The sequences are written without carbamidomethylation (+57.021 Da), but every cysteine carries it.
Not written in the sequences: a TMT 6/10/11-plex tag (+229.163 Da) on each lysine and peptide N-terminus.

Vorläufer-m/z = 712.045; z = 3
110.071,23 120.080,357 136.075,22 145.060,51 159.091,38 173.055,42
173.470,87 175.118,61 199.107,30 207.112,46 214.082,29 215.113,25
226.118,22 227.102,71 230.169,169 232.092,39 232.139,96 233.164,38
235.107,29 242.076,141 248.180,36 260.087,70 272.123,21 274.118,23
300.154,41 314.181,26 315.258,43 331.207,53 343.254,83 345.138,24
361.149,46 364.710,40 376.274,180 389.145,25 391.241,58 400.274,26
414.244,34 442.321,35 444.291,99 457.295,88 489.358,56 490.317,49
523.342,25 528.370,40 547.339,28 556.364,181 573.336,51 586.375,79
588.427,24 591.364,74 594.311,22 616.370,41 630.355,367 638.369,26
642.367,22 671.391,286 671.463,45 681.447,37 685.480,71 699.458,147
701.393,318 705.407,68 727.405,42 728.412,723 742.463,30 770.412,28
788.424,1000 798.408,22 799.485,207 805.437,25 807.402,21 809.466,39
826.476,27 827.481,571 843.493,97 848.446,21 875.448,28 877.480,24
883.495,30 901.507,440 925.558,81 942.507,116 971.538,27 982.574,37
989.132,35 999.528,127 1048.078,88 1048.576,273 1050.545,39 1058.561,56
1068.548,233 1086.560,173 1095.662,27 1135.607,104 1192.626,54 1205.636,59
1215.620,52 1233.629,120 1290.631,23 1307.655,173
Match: IGGVDGVN(deam)GSFLSAGELVGR
Reliability: secure
Not ruled out: none close
Mods: deamidation on N8; Elemental formula: C90[13C]4H153N24[15N]O31; Intensity explained: 76%; Bonds covered: 19 of 19; Protein match: Uncharacterized protein (CTHT_0008470, G0S023)
Peak identities: 120.080 [immonium F] | 145.060 [int GS] | 173.055 [int DG] | 175.118 [y1] | 207.112 [int SF-CO] | 215.113 [y2-NH3] | 230.169 [intact tag] | 232.139 [y2] | 235.107 [int SF] | 242.076 [int N(deam)GS-H2O] | 260.087 [int N(deam)GS] | 272.123 [int GVD] | 300.154 [int GEL] | 314.181 [y3-NH3] | 315.258 [a1] | 331.207 [y3] | 343.254 [b1] | 345.138 [int SAGE] | 400.274 [b2] | 444.291 [y4] | 457.295 [b3] | 528.370 [a4] | 556.364 [b4] | 573.336 [y5] | 630.355 [y6] | 671.391 [b5] | 701.393 [y7] | 728.412 [b6] | 770.412 [y8-H2O] | 788.424 [y8] | 799.485 [a7] | 809.466 [b7-H2O] | 827.481 [b7] | 883.495 [y9-H2O] | 901.507 [y9] | 942.507 [b8] | 971.538 [a9] | 999.528 [b9] | 1048.576 [y10] | 1058.561 [a10] | 1068.548 [b10-H2O] | 1086.560 [b10] | 1135.607 [y11] | 1192.626 [y12] | 1205.636 [a11] | 1215.620 [b11-H2O] | 1233.629 [b11] | 1290.631 [y13-NH3] | 1307.655 [y13]

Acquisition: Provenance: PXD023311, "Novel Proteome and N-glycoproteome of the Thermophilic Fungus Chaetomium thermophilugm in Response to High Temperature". The sample was prepared from Thermochaetoides thermophila. The sample: strain: CGMCC 3.17990; material: mycelium; medium: CCM medium; time: 3 days growth; temperature: 30, 50 and 55 °C mixed in one TMT set; fraction: 1. Proteolysis: trypsin. Recorded with HCD fragmentation (instrument: Q Exactive Plus).